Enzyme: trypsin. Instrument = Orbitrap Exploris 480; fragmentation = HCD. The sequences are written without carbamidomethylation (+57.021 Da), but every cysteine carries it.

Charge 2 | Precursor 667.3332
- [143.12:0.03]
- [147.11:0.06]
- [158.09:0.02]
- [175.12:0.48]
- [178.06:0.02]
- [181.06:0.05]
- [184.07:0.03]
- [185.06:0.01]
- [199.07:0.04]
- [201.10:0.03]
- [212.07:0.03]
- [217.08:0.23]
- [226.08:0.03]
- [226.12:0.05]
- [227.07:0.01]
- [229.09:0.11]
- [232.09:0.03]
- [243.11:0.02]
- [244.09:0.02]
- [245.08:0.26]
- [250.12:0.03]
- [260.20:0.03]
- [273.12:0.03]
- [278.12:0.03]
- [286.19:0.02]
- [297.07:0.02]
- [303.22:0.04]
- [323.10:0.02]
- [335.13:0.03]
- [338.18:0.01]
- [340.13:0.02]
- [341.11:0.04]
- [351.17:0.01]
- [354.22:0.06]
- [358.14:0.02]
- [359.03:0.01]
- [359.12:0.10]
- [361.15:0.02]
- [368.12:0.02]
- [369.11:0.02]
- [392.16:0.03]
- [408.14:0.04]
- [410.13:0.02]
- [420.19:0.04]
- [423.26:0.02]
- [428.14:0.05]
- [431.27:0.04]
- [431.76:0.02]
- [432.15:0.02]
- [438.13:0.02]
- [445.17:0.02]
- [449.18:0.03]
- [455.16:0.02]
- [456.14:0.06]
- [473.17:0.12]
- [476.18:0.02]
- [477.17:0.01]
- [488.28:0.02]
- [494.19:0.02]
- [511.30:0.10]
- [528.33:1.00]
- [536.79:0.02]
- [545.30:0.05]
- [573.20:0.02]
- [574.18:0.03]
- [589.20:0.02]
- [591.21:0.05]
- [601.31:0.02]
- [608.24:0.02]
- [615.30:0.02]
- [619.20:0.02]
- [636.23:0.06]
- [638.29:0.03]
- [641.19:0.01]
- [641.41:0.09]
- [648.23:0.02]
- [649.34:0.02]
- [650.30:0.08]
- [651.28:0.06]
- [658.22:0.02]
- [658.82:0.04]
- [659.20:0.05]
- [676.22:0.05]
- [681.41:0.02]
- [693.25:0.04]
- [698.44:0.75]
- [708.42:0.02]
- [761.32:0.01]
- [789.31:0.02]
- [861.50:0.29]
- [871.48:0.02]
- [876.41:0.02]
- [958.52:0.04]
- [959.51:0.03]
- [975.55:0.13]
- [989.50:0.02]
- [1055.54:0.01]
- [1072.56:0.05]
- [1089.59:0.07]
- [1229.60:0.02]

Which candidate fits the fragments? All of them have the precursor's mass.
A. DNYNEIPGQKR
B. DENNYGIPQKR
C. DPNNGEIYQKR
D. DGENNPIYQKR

Option B. Matches among the b and y ions: 5 for A, 15 for B, 4 for C and 4 for D.

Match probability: 0.99
Peak identities: [(175.12, "y1"), (303.22, "y2"), (528.33, "y4"), (641.41, "y5"), (698.44, "y6"), (861.50, "y7"), (975.55, "y8"), (488.28, "y8²⁺"), (1089.59, "y9"), (545.30, "y9²⁺"), (245.08, "b2"), (359.12, "b3"), (473.17, "b4"), (636.23, "b5"), (693.25, "b6"), (158.09, "y1-NH3"), (286.19, "y2-NH3"), (511.30, "y4-NH3"), (681.41, "y6-NH3"), (958.52, "y8-NH3"), (1072.56, "y9-NH3"), (536.79, "y9-NH3²⁺"), (601.31, "y10-NH3²⁺"), (227.07, "b2-H2O"), (341.11, "b3-H2O"), (455.16, "b4-H2O"), (456.14, "b4-NH3"), (619.20, "b5-NH3"), (676.22, "b6-NH3"), (789.31, "b7-NH3"), (217.08, "a2"), (445.17, "a4"), (658.82, "precursor-NH3²⁺"), (226.12, "internal-PQ"), (229.09, "internal-NN"), (250.12, "internal-NY-CO"), (278.12, "internal-NY"), (340.13, "internal-ENN-H2O"), (354.22, "internal-PQK"), (358.14, "internal-ENN"), (392.16, "internal-NNY")]